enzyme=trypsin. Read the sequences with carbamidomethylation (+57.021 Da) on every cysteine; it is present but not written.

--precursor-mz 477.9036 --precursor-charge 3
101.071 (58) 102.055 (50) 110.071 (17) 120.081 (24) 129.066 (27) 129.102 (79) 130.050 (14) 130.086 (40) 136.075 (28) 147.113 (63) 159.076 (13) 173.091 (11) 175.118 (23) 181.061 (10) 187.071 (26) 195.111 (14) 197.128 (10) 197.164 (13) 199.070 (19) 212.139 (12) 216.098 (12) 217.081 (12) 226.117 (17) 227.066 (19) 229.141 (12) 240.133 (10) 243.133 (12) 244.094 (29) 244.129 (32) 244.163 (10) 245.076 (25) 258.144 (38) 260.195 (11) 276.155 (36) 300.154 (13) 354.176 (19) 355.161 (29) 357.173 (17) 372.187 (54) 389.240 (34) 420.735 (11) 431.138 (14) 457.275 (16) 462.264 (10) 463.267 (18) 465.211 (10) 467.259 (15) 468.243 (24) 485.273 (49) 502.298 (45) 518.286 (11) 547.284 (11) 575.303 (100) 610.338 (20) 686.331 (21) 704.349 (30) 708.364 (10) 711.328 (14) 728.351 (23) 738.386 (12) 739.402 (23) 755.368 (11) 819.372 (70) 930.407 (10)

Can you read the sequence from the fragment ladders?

Charge 3+ and m/z 477.9036 put the neutral mass of the precursor at 1430.689 Da.

y ladder (C-terminus first), start = water + proton (19.018):
y1 147.113: +128.095 = K
y2 276.155: +129.042 = E
y3 389.240: +113.085 = L/I
y4 518.286: +129.046 = E
y5 575.303: +57.017 = G
y6 704.349: +129.046 = E
y7 819.372: +115.023 = D
Remainder from the last y ion to MH+: 612.32 = a gap, not read here

From the N-terminus, the b series, with one proton (1.007) as its origin:
b2 244.129: +243.122 = a gap (could be D + K, or R + S, in either order)
b3 372.187: +128.058 = Q
b4 485.273: +113.086 = L/I
b6 728.351: +243.078 = a gap (could be D + Q, or E + N, in either order)

Between the cleavages of b 485.273 and y 819.372, by the precursor mass: 128.06 = Q

Sequence with mass gaps: (243.122 Da)QLQDEGELEK. L is written for L/I.

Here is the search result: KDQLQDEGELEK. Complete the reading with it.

243.122 Da is KD, whose residues add up to 243.122.
The whole peptide comes to 1430.689 Da, against 1430.689 measured.

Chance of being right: 0.99
Labelled peaks: 101.071 imm. Q, 102.055 imm. E, 129.102 y1-H2O, 130.086 y1-NH3, 147.113 y1, 159.076 internal EG-CO, 187.071 internal EG, 216.098 internal DQ-CO, 217.081 internal DE-CO, 226.117 b2-H2O, 227.066 internal DE-H2O, 243.133 internal EL, 244.094 internal DQ, 244.129 b2, 245.076 internal DE, 258.144 y2-H2O, 276.155 y2, 300.154 internal GEL, 354.176 b3-H2O, 355.161 b3-NH3, 372.187 b3, 389.240 y3, 431.138 internal DEGE, 457.275 a4, 465.211 y8-H2O++, 467.259 b4-H2O, 468.243 b4-NH3, 485.273 b4, 518.286 y4, 575.303 y5, 686.331 y6-H2O, 704.349 y6, 711.328 b6-NH3, 728.351 b6, 819.372 y7, 930.407 y8-NH3